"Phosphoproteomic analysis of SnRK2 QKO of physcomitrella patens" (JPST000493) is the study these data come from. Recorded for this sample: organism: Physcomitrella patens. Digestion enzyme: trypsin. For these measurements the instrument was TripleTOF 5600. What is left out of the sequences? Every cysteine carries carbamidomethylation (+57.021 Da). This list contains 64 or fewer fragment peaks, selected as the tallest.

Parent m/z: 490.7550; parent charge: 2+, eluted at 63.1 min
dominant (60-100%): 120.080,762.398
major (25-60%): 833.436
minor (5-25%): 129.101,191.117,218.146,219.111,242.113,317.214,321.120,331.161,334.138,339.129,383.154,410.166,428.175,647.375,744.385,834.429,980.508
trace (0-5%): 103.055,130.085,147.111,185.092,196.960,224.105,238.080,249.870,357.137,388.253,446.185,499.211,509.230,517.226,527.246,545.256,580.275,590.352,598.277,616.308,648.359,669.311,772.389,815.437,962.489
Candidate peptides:
1) FADGTTAVAK (prob. 0.99)
Modifications: none; Chemical formula: C43H69N11O15; Error: -2.1 ppm; Bond coverage: 8 of 9; Observed mass: 979.495 Da; Stretches of unproven order: none
Peak annotations: 120.080 is imm F; 129.101 is y1-H2O; 130.085 is y1-NH3; 147.111 is y1; 191.117 is a2; 218.146 is y2; 219.111 is b2; 317.214 is y3; 331.161 is int GTTA; 334.138 is b3; 388.253 is y4; 590.352 is y6; 647.375 is y7; 744.385 is y8-H2O; 762.398 is y8; 815.437 is y9-H2O; 833.436 is y9